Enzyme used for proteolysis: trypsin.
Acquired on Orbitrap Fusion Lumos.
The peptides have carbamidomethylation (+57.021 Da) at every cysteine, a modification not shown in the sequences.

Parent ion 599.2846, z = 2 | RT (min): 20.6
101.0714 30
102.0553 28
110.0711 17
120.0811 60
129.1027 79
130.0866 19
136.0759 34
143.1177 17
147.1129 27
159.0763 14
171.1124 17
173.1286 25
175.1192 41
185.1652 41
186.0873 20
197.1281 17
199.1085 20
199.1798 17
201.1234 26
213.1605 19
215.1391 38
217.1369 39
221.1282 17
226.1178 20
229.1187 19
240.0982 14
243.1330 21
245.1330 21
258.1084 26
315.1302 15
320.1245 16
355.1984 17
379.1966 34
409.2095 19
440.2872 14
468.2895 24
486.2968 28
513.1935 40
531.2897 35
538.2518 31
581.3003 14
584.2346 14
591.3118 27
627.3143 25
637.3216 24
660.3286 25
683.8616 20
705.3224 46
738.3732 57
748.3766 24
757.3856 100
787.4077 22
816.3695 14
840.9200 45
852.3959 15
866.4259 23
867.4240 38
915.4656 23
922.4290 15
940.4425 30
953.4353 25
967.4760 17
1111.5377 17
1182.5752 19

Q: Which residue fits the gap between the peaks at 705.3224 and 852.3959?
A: Here the gap is 147.0735, a match for phenylalanine (F) with its residue mass of 147.0684.

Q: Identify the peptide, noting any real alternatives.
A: MLTFPSNMEK [confident]

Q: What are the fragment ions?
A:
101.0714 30 none
102.0553 28 immonium E
110.0711 17 none
120.0811 60 immonium F
129.1027 79 y1-H2O
130.0866 19 y1-NH3
136.0759 34 none
143.1177 17 none
147.1129 27 y1
159.0763 14 none
171.1124 17 none
173.1286 25 none
175.1192 41 none
185.1652 41 none
186.0873 20 none
197.1281 17 none
199.1085 20 none
199.1798 17 none
201.1234 26 none
213.1605 19 none
215.1391 38 none
217.1369 39 a2
221.1282 17 none
226.1178 20 none
229.1187 19 none
240.0982 14 none
243.1330 21 none
245.1330 21 b2
258.1084 26 none
315.1302 15 none
320.1245 16 none
355.1984 17 none
379.1966 34 none
409.2095 19 none
440.2872 14 none
468.2895 24 none
486.2968 28 none
513.1935 40 none
531.2897 35 none
538.2518 31 none
581.3003 14 none
584.2346 14 none
591.3118 27 none
627.3143 25 none
637.3216 24 none
660.3286 25 none
683.8616 20 none
705.3224 46 y6
738.3732 57 none
748.3766 24 none
757.3856 100 none
787.4077 22 none
816.3695 14 none
840.9200 45 none
852.3959 15 y7
866.4259 23 none
867.4240 38 none
915.4656 23 none
922.4290 15 b8
940.4425 30 none
953.4353 25 y8
967.4760 17 none
1111.5377 17 none
1182.5752 19 none

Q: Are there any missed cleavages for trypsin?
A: None were missed.